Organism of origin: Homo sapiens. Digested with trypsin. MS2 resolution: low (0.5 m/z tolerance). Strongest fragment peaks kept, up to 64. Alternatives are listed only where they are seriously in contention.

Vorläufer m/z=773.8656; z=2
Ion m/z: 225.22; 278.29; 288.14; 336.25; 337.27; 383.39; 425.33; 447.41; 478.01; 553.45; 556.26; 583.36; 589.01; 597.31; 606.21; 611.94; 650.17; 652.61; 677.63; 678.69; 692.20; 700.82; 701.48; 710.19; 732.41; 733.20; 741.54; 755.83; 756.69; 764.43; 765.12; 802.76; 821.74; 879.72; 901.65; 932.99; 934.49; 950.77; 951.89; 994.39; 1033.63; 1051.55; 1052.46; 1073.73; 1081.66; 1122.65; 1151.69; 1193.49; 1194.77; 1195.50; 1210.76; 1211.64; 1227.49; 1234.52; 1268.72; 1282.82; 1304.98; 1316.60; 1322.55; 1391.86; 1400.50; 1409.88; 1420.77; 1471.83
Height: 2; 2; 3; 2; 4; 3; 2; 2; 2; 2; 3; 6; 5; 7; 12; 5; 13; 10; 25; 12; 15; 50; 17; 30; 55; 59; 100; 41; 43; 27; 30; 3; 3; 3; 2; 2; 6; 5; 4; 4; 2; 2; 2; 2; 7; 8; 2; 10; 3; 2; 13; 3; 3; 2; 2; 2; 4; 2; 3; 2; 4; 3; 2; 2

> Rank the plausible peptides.
HSEAATAQREEW(kyn)K - very likely, 90%

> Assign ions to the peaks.
y2+ at 337.27, y8+ at 1051.55, y9+ at 1122.65, y11+ at 1322.55, y12+ at 1409.88, b2+ at 225.22, b4+ at 425.33, b6+ at 597.31, b10+ at 1081.66, b11+ at 1210.76, b11++ at 606.21, b12++ at 700.82, y8-H2O+ at 1033.63, y12-H2O+ at 1391.86, b3-H2O+ at 336.25, b7-H2O+ at 650.17, b9-H2O+ at 934.49, y10+ or b11-NH3+ at 1193.49, precursor-H2O++ at 765.12, b11+ isotope at 1211.64

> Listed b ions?
b2, b4, b6, b10, b11 and b12.